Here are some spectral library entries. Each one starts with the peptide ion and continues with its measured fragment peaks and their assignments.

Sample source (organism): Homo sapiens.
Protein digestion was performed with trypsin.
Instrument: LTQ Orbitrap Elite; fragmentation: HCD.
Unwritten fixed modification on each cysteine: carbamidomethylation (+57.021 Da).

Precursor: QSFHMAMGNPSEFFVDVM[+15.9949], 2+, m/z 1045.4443
110.071 | 120 <imm. H>
120.081 | 647 <imm. F>
166.053 | 1000 <y1>
215.102 | 103 <int(VD)>
241.698 | 109
265.121 | 450 <y2>
295.142 | 145
380.151 | 216 <y3>
393.675 | 108
483.203 | 177 <b4-NH3>
500.230 | 130 <b4>
502.715 | 153 <b9++>
558.257 | 110
585.750 | 184 <b11-H2O++>
631.273 | 277 <b5>
650.274 | 184 <b12-H2O++>
659.278 | 165 <b12++>
685.283 | 208 <b6-NH3>
702.303 | 207 <b6>
800.344 | 134
822.366 | 160
833.354 | 191 <b7>
890.375 | 188 <b8>
921.508 | 165
987.385 | 454 <b9-NH3>
1004.410 | 688 <b9>
1126.675 | 172
1244.025 | 144
1300.547 | 172 <b12-NH3>
1317.569 | 312 <b12>
1405.789 | 134
1464.658 | 197
1611.730 | 158
Confidence: confident

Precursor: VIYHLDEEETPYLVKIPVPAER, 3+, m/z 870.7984
110.072 | 98 <imm. H>
129.102 | 343
136.077 | 66 <imm. Y>
175.119 | 134 <y1>
185.165 | 118 <a2>
213.161 | 71 <b2>
233.131 | 65 <int(PY-CO)>
261.125 | 55 <int(PY)>
301.133 | 74
374.207 | 90 <int(PYL)>
455.230 | 67 <y4-NH3>
472.259 | 68
513.284 | 92 <b4>
547.327 | 73
606.285 | 79 <b10-H2O++>
626.376 | 52
668.372 | 1000 <y6>
781.457 | 317 <y7>
800.099 | 53
800.770 | 75
852.462 | 109
853.449 | 257
855.823 | 81
861.827 | 91
862.327 | 121
909.550 | 274 <y8>
972.538 | 59
993.037 | 68
1008.620 | 166 <y9>
1049.556 | 119 <y18++>
1050.589 | 54
1118.123 | 57
1121.743 | 65
1128.507 | 99 <b9>
1211.551 | 119 <b10-H2O>
1212.597 | 62
1229.563 | 211 <b10>
1381.821 | 105 <y12>
1382.865 | 62
1489.684 | 119 <b12>
1602.785 | 75 <b13>
1603.823 | 66
1701.914 | 62
Confidence: confident